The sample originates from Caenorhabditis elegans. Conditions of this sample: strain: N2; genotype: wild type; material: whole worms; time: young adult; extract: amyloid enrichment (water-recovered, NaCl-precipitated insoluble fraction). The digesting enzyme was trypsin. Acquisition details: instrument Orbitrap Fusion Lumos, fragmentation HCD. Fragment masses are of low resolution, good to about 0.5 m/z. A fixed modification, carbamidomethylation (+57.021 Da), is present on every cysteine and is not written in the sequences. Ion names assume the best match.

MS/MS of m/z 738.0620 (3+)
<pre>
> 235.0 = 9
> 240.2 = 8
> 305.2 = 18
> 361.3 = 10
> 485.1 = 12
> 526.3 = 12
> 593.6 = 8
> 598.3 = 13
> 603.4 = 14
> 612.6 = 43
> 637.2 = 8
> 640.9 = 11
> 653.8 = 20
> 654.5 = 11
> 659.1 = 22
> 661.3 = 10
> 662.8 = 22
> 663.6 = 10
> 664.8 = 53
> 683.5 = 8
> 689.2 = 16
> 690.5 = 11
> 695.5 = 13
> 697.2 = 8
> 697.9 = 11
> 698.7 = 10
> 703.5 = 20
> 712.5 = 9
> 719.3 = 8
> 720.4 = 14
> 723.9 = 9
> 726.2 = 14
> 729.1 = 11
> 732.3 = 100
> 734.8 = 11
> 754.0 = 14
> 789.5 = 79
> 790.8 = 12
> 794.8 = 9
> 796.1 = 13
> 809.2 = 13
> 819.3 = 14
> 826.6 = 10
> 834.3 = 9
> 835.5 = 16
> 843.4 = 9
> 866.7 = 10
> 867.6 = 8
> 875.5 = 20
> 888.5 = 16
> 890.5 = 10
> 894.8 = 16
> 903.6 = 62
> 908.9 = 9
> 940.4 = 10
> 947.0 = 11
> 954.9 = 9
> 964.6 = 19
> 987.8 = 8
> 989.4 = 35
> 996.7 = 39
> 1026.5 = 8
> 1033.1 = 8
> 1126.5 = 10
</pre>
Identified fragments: y3 +TGK (305.2), y7 (789.5), y8 +V (888.5), y10 +HT (1126.5), y13(2+) +GLP (697.2), y14(2+) +I (754.0), y17(2+) +GNK (903.6), y18(2+) +W (996.7), y18(3+) (664.8), y19(3+) +Y (719.3), b7 (819.3), b12(2+) (662.8), b13(2+) +V (712.5), y11(2+) or b11(2+) (612.6), y9 or b9 (989.4), precursor-H2O(3+) (732.3)
Candidate peptides:
1) GYWGNKIGLPHTVPCKVTGK, probability 99%
PTMs: only the fixed ones | Backbone bonds with an ion: 9 of 19 | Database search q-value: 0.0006 | Protein's organism: Caenorhabditis elegans